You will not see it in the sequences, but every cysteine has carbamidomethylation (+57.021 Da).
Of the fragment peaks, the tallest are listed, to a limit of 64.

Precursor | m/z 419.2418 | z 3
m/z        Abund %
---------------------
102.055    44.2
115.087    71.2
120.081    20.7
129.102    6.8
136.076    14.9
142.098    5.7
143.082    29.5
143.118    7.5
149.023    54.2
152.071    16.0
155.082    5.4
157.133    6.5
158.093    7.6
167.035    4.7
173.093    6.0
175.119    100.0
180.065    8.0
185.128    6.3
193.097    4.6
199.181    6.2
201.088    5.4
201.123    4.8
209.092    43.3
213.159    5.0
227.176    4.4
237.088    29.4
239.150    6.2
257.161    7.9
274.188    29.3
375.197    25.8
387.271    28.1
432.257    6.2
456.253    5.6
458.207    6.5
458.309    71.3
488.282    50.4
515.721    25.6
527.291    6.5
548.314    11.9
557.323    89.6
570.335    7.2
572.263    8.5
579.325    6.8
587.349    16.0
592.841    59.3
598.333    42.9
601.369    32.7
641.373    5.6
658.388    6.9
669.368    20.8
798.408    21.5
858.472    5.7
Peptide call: AAVRAEAEALVR (confidence 0.99)
Elemental formula: C53H94N18O17
Calculated mass: 1254.7044 Da
Mass error: -0.7 ppm
Intensity explained: 63%
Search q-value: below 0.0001
From protein: Bifunctional protein PutA (putA, A0A0H3C5Q1)
Position in protein: 34-45
Taxon: Caulobacter vibrioides
Observed mass: 1254.704 Da
Residues whose order the peaks leave open: V3-R4, A5-E6
Annotated peaks: 175.119 (y(1) +R), 274.188 (y(2) +V), 387.271 (y(3) +L), 458.309 (y(4) +A), 587.349 (y(5) +E), 658.388 (y(6) +A), 858.472 (y(8) +AE), 557.323 (y(10)++ +VR), 592.841 (y(11)++ +A), 143.082 (b(2) +AA), 598.333 (b(6)), 669.368 (b(7) +A), 798.408 (b(8) +E), 158.093 (y(1)-NH3), 257.161 (y(2)-NH3), 548.314 (y(10)-H2O++), 115.087 (a(2)), 570.335 (a(6)), 641.373 (a(7)), 157.133 (int(AL-CO)), 173.093 (int(AE-CO)), 185.128 (int(AL)), 201.088 (int(AE)), 213.159 (int(LV)), 456.253 (int(VRAE)), 102.055 (imm. E)

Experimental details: The sample was obtained from Caulobacter vibrioides. The sample: strain: NA1000 derivative; material: cells; extract: anti-FLAG co-immunoprecipitation after formaldehyde crosslinking. Protein digestion was performed with trypsin. Precursors were fragmented using HCD; instrument: Q Exactive Plus.